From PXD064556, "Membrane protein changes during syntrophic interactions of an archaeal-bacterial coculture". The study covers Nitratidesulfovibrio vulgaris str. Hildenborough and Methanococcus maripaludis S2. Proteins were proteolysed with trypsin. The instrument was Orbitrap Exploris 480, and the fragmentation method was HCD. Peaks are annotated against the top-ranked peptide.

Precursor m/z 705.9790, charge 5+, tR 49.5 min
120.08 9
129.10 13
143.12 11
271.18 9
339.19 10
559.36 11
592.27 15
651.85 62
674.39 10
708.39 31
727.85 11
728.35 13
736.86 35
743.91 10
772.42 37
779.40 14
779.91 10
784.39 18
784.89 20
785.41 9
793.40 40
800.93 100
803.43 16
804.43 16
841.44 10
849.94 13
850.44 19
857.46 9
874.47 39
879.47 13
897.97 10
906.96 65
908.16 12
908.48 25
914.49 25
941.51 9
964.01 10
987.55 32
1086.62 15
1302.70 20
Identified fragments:
ion	m/z
y16^2	800.93
b17^2	906.96
y12^2	651.85
b14^2	793.40
y8	874.47
y15^2	772.42
b13^2	736.86
y9	987.55
y13^2	708.39
b27^3	908.48
y19^2	914.49
y12	1302.70
b14-NH3^2	784.89
b15^2 13C	850.44
b14-H2O^2	784.39
b7	804.43
y7	803.43
b5	592.27
y10	1086.62
b15^2	849.94
y1-H2O	129.10
b13-H2O^2 13C	728.35
y27^3	908.16
b13-H2O^2	727.85
y5	559.36
y6	674.39
y14^2	743.91
b17-H2O^2	897.97
immonium F	120.08
Peptide call: NSKDFIVSIEDHSIIGGLGGAISEVIAEDGLNKK (very strong, 99%)
Formula: C154H253N41O53
Theoretical neutral mass: 3524.8362 Da
Error: +6.3 ppm
Matched intensity: 87%
Bond coverage: 17 of 33
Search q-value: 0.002
Protein match: Transketoloase, C terminal half (MMP1113, Q6LY78)
Location: 239-272
Organism: Methanococcus maripaludis
Precursor neutral mass: 3524.859 Da